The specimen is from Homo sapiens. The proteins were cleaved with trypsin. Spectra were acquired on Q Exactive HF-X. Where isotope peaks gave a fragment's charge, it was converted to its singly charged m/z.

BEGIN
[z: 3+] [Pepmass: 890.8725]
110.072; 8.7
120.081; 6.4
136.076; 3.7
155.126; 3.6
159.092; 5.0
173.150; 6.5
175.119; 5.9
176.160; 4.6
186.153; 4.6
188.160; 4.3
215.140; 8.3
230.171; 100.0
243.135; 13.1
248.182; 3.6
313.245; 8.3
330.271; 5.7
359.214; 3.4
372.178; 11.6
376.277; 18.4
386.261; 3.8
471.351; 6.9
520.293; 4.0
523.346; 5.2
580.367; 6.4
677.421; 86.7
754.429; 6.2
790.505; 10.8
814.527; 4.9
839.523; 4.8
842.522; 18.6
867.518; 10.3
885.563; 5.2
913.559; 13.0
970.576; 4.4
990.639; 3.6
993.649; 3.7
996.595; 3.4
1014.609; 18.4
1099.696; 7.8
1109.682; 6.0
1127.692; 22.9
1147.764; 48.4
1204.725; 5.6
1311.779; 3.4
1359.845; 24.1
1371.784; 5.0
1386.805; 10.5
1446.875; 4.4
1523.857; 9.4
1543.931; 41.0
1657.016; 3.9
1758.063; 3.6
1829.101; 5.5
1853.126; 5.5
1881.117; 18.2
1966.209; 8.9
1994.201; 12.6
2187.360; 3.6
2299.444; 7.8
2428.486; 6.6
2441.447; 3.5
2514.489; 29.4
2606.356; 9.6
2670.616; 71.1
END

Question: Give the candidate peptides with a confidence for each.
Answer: {"LEELK[TMT6plex]ATLPSPDK[TMT6plex]LPGFK[TMT6plex]": 0.99}

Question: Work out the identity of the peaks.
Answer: {"120.081": "imm. F", "215.140": "a2", "230.171": "whole tag", "243.135": "b2", "372.178": "b3", "376.277": "y1", "471.351": "int(LK[TMT6plex])", "523.346": "y2", "580.367": "y3", "677.421": "y4", "754.429": "int(PSPDK[TMT6plex])", "790.505": "y5", "814.527": "a5", "842.522": "b5", "867.518": "int(PSPDK[TMT6plex]L)", "885.563": "a6", "913.559": "b6", "996.595": "b7-H2O", "1014.609": "b7", "1099.696": "a8", "1109.682": "b8-H2O", "1127.692": "b8", "1147.764": "y6", "1311.779": "b10", "1359.845": "y8", "1446.875": "y9", "1523.857": "b12", "1543.931": "y10", "1657.016": "y11", "1758.063": "y12", "1829.101": "y13", "1853.126": "a13", "1881.117": "b13", "1966.209": "a14", "1994.201": "b14", "2299.444": "y15", "2428.486": "y16", "2670.616": "prec"}

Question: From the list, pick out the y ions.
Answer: y1, y2, y3, y4, y5, y6, y8, y9, y10, y11, y12, y13, y15 and y16.

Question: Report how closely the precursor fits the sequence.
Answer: Referenced to the computed m/z of 890.8732, the error is -0.7 ppm.

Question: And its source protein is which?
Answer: Ubiquitin-like modifier-activating enzyme 1 (UBA1, P22314), residues 826 to 843.